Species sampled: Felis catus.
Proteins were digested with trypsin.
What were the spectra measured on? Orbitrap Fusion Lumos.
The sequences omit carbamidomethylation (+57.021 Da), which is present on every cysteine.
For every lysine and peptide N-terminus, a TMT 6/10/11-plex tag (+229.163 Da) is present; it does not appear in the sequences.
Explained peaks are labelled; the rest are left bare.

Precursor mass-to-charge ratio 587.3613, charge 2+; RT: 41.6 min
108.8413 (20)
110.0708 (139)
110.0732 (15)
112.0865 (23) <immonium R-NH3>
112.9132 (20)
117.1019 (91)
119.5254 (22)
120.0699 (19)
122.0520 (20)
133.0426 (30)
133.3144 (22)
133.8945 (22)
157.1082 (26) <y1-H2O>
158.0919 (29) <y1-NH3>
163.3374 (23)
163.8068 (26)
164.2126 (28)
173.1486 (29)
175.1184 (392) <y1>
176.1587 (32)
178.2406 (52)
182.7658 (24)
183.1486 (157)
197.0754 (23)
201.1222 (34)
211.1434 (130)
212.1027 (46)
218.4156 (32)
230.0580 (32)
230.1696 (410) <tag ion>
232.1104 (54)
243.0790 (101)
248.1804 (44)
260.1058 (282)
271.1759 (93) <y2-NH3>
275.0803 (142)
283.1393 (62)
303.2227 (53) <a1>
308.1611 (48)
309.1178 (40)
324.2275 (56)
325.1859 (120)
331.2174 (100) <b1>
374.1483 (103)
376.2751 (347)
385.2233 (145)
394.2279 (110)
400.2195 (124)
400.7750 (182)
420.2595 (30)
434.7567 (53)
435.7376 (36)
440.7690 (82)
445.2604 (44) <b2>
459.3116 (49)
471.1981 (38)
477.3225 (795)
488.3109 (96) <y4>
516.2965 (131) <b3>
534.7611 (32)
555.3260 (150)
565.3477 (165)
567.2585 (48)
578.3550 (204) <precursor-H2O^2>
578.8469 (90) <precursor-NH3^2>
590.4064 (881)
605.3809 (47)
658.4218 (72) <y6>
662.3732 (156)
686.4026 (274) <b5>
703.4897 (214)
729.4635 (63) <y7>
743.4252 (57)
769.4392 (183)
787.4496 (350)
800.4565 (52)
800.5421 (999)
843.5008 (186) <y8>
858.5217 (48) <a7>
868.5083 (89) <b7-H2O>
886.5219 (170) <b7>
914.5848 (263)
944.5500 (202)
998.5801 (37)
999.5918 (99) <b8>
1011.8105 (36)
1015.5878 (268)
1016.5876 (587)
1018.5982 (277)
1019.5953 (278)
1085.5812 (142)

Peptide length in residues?
It has 9 residues.

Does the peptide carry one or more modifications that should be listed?
No, none to report.

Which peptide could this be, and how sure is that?
TNALGSILR (confident, 99%)